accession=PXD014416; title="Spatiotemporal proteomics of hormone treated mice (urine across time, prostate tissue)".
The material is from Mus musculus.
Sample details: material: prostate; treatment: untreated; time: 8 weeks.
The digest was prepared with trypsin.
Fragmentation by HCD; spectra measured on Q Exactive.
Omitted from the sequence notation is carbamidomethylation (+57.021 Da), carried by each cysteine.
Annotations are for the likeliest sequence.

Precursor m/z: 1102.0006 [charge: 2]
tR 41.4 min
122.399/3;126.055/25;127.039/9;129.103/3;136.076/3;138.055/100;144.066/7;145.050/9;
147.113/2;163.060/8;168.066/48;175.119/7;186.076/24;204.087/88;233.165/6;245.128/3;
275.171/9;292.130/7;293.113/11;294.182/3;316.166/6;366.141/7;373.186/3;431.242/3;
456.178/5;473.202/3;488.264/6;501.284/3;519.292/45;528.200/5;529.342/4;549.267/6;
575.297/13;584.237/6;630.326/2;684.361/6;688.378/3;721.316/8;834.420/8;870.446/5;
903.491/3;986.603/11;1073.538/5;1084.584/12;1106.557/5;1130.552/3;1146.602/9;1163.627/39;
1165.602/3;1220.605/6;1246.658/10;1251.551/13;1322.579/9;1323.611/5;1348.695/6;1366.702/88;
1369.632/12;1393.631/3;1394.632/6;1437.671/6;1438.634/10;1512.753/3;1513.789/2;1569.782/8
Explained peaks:
| m/z | ion |
|---|---|
| 129.10 | y(1)-H2O |
| 138.06 | HexNAc fragment |
| 144.07 | HexNAc fragment |
| 147.11 | y(1) |
| 168.07 | HexNAc-2H2O |
| 186.08 | HexNAc-H2O |
| 204.09 | HexNAc |
| 233.17 | a(2) |
| 294.18 | y(2) |
| 366.14 | HexHexNAc |
| 431.24 | y(3) |
| 488.26 | y(4) |
| 528.20 | Hex2HexNAc |
| 575.30 | y(5) |
| 688.38 | y(6) |
| 870.45 | b(8) |
| 1163.63 | Y0 |
| 1366.70 | Y1 |
| 1512.75 | Y1+Fuc |
| 1569.78 | Y2 |
Best candidate: IFTN[Glycan:HexNAc2Hex3Fuc1]ISGHFK as its M+1 isotope
Est. probability: 90%
Modifications: an N-glycan of composition HexNAc2Hex3Fuc1 on N4 | Chemical formula: C95H148N16O43 | Calculated monoisotopic mass: 2200.9886 Da | Backbone bonds with an ion: 6 of 9 | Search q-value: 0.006 | From protein: Mucin-2 (Fcgbpl1, E9PVG8) | Protein positions: 649-658 | Species: Mus musculus